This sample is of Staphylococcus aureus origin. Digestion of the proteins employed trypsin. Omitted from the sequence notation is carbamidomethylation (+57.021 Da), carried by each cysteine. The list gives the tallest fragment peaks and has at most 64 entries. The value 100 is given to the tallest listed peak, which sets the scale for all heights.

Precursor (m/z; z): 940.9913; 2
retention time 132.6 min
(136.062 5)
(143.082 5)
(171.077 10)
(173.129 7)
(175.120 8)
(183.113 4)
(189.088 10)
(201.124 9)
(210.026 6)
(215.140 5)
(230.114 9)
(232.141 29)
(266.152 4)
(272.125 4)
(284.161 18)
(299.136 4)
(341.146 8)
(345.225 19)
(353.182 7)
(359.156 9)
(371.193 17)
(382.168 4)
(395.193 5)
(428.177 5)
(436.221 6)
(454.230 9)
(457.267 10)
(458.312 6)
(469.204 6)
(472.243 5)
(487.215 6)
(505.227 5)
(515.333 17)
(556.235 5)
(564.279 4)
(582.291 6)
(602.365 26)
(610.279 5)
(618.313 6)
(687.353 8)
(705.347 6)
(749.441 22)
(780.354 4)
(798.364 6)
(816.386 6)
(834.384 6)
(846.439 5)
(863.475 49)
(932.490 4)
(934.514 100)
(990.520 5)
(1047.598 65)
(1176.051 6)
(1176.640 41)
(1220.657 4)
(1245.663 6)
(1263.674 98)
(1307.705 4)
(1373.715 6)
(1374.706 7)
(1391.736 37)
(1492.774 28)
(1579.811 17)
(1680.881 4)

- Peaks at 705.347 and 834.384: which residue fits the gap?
  The spacing comes out at 129.037. That corresponds to glutamate (E), residue mass 129.043.

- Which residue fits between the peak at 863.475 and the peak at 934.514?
  Between the peaks lies a gap of 71.039, matching alanine (A), for which the residue mass is 71.037.

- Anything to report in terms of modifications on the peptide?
  Modifications to report: none.

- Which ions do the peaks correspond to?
  175.120 is y(1) +R, 232.141 is y(2) +G, 345.225 is y(3) +L, 458.312 is y(4) +L, 515.333 is y(5) +G, 602.365 is y(6) +S, 749.441 is y(7) +F, 863.475 is y(8) +N, 934.514 is y(9) +A, 1047.598 is y(10) +I, 1176.640 is y(11) +E, 1263.674 is y(12) +S, 1391.736 is y(13) +Q, 1492.774 is y(14) +T, 1579.811 is y(15) +S, 201.124 is b(2) +IS, 618.313 is b(6), 705.347 is b(7) +S, 834.384 is b(8) +E, 1245.663 is y(12)-H2O, 1373.715 is y(13)-H2O, 1374.706 is y(13)-NH3, 183.113 is b(2)-H2O, 284.161 is b(3)-H2O, 371.193 is b(4)-H2O, 472.243 is b(5)-H2O, 173.129 is a(2), 932.490 is precursor-NH3 2+, 171.077 is int. ST-H2O, 189.088 is int. ST, 230.114 is int. TQ

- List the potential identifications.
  {"ISTSTQSEIANFSGLLGR": "99%"}

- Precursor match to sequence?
  Since the calculated m/z is 940.9893, the error works out to +2.2 ppm.

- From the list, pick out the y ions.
  y1, y2, y3, y4, y5, y6, y7, y8, y9, y10, y11, y12, y13, y14 and y15.